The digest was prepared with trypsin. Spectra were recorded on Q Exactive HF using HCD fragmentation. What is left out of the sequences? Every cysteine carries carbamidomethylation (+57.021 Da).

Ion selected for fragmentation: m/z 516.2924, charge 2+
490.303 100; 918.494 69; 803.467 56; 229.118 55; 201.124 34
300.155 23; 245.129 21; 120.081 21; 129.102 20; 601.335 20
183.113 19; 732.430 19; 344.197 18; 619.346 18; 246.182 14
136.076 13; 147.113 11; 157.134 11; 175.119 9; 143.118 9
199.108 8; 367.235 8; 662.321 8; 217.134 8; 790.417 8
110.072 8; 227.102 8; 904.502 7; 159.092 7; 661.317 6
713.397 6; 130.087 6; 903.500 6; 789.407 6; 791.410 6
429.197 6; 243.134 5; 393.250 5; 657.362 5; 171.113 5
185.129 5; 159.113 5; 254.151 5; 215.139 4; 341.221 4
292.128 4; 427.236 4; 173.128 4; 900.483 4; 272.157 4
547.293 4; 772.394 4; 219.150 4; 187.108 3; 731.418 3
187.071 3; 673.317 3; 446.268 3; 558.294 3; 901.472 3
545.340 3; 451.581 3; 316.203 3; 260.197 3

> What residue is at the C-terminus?
Lysine, written K.

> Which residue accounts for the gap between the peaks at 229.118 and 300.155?
The distance between the peaks is 71.037, which fits the residue mass of alanine (A), 71.037.

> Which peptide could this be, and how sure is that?
1) IDALEPFVK (0.99)

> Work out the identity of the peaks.
120.081: F immonium, 129.102: y1-18, 130.087: y1-17, 147.113: y1, 157.134: int AL-28, 185.129: int AL, 187.071: int DA, 199.108: int EP-28, 201.124: a2, 215.139: int LE-28, 217.134: int PF-28, 227.102: int EP, 229.118: b2, 243.134: int LE, 245.129: int PF, 246.182: y2, 272.157: a3, 300.155: b3, 344.197: int PFV, 393.250: y3, 429.197: int DALE, 490.303: y4, 601.335: y5-18, 619.346: y5, 732.430: y6, 803.467: y7, 900.483: y8-18, 901.472: y8-17, 918.494: y8